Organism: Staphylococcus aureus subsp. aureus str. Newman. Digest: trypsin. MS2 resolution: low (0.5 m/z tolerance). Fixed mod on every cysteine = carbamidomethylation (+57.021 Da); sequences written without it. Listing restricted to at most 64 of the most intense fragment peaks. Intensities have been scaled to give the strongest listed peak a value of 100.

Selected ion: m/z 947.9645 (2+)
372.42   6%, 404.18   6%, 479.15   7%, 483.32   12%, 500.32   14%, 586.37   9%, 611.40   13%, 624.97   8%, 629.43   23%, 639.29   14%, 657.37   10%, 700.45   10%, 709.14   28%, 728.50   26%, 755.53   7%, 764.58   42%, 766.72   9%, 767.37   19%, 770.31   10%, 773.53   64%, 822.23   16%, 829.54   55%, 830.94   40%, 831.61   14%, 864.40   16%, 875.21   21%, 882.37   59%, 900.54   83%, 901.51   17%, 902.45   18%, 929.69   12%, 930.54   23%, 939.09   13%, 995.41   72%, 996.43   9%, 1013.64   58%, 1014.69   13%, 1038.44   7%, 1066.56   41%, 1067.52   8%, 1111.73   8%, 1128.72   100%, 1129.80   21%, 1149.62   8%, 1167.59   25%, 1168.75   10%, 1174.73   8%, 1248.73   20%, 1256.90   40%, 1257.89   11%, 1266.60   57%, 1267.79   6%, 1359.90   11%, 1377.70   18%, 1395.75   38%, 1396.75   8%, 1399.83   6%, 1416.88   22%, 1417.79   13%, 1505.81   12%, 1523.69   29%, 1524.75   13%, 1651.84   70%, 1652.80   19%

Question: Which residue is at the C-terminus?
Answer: Lysine [K].

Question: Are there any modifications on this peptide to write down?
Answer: Modifications to report: none.

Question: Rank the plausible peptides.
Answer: YADECKDIATVEQKPK (0.99)

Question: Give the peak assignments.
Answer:
  372.42 y_3
  479.15 b_4
  483.32 y_4-NH3
  500.32 y_4
  611.40 y_5-H2O
  629.43 y_5
  639.29 b_5
  709.14 y_12 2+
  728.50 y_6
  764.58 y_13-H2O 2+
  767.37 b_6
  773.53 y_13 2+
  829.54 y_7
  830.94 y_14 2+
  864.40 b_7-H2O
  875.21 b_15 2+
  882.37 b_7
  900.54 y_8
  901.51 y_8 isotope
  939.09 prec-H2O 2+
  995.41 b_8
  996.43 b_8 isotope
  1013.64 y_9
  1014.69 y_9 isotope
  1038.44 a_9
  1066.56 b_9
  1067.52 b_9 isotope
  1111.73 y_10-NH3
  1128.72 y_10
  1129.80 y_10 isotope
  1149.62 b_10-H2O
  1167.59 b_10
  1168.75 b_10 isotope
  1256.90 y_11
  1257.89 y_11 isotope
  1266.60 b_11
  1267.79 b_11 isotope
  1377.70 b_12-H2O
  1395.75 b_12
  1396.75 b_12 isotope
  1399.83 y_12-NH3
  1416.88 y_12
  1417.79 y_12 isotope
  1505.81 b_13-H2O
  1523.69 b_13
  1524.75 b_13 isotope
  1651.84 b_14
  1652.80 b_14 isotope

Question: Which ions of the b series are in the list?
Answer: b4, b5, b6, b7, b8, b9, b10, b11, b12, b13, b14 and b15.

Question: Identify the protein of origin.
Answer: Translation initiation factor IF-3 (infC, A6QHL4), residues 144 to 159.